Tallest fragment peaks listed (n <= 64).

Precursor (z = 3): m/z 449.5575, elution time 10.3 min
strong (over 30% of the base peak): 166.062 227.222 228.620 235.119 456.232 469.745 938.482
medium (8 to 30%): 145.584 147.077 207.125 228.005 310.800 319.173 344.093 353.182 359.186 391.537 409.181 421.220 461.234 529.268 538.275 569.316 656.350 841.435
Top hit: SSPHPGQSIHGSR [99%]
Modified residues: none | Chemical formula: C55H87N21O19 | Intensity explained: 75% | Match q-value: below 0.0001 | Protein match: Crk-like protein (crkl, Q6PH06) | Location: 185-197 | Residues whose order the peaks leave open: G6-Q7, G11-R13
Peak labels: 319.173 is y3 | 456.232 is y4 | 228.620 is y4^2 | 569.316 is y5 | 656.350 is y6 | 841.435 is y8 | 421.220 is y8^2 | 938.482 is y9 | 469.745 is y9^2 | 538.275 is y10^2 | 359.186 is y10^3 | 391.537 is y11^3 | 409.181 is b4 | 461.234 is y9-NH3^2 | 529.268 is y10-H2O^2 | 147.077 is a2 | 207.125 is int PH-CO | 235.119 is int PH

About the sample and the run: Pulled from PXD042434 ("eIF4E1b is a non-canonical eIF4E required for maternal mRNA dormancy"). The origin of the sample is Danio rerio. Peptides were produced with trypsin as the protease. Which fragmentation method? HCD.